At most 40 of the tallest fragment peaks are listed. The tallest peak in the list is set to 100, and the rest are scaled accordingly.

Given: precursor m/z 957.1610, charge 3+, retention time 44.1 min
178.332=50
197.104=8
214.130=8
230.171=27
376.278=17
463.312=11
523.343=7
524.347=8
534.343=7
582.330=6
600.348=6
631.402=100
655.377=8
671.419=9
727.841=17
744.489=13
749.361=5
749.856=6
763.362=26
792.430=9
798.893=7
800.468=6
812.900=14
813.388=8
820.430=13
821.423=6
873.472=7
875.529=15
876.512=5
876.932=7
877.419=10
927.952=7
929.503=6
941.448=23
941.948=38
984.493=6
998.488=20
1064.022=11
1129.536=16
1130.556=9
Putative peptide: GRPAPGFHHGDGPGNAVQEIMIPASK[TMT6plex]
Probability: 0.99
Other contenders: none
PTMs: a TMT 6/10/11-plex tag on K26; Calculated mass: 2868.4656 Da; Explained intensity: 63%; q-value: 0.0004; Protein match: Far upstream element-binding protein 1 (FUBP1, Q96AE4); Protein's organism: Homo sapiens; Measured neutral mass: 2868.461 Da; Order not shown by the fragments: G1-R2, P3-H8, H9-D11, G12-N15
Ion assignments: 376.278 = y1 +K[TMT6plex], 463.312 = y2 +S, 534.343 = y3 +A, 631.402 = y4 +P, 744.489 = y5 +I, 875.529 = y6 +M, 214.130 = b2 +GR, 820.430 = b8, 1129.536 = b11 +HGD, 727.841 = b15^2, 763.362 = b16^2 +A, 812.900 = b17^2 +V, 876.932 = b18^2 +Q, 941.448 = b19^2 +E, 197.104 = b2-NH3, 792.430 = a8, 230.171 = whole tag, 941.948 = b19^2 M+1

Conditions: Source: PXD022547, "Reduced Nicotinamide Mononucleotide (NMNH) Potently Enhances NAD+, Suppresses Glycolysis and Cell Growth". Organism(s): Homo sapiens. Sample details: material: cultured cells. Proteins were proteolysed with trypsin. Instrument: Orbitrap Fusion Lumos (fragmentation by HCD).